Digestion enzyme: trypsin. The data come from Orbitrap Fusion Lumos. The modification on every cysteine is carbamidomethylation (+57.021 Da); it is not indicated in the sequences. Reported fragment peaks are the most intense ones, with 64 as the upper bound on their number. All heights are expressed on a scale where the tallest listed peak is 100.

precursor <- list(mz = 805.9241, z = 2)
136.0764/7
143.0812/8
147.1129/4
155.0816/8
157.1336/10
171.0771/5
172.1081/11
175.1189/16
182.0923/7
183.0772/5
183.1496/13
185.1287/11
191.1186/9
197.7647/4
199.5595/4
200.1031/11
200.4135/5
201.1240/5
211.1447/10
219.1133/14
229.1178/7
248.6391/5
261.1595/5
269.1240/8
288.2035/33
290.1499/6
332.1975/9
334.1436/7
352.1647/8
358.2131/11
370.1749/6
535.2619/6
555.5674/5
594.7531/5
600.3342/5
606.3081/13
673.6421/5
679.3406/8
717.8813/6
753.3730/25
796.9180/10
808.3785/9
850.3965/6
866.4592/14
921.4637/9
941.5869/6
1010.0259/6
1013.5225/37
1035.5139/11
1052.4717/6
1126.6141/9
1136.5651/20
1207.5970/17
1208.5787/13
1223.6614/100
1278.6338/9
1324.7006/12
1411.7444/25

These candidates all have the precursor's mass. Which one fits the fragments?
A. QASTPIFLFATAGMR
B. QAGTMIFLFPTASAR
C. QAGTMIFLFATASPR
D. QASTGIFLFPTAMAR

Option: A; peptide: QASTPIFLFATAGMR.

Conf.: secure
Fragment matches: 175.1189 y1, 535.2619 y5, 606.3081 y6, 753.3730 y7, 866.4592 y8, 1013.5225 y9, 1126.6141 y10, 1223.6614 y11, 1324.7006 y12, 1411.7444 y13, 200.1031 b2, 182.0923 b2-H2O, 183.0772 b2-NH3, 269.1240 b3-H2O, 370.1749 b4-H2O, 172.1081 a2, 796.9180 parent-H2O++, 183.1496 internal PI-CO, 191.1186 internal FA-CO, 211.1447 internal PI, 219.1133 internal FA, 261.1595 internal IF, 332.1975 internal LFA, 358.2131 internal PIF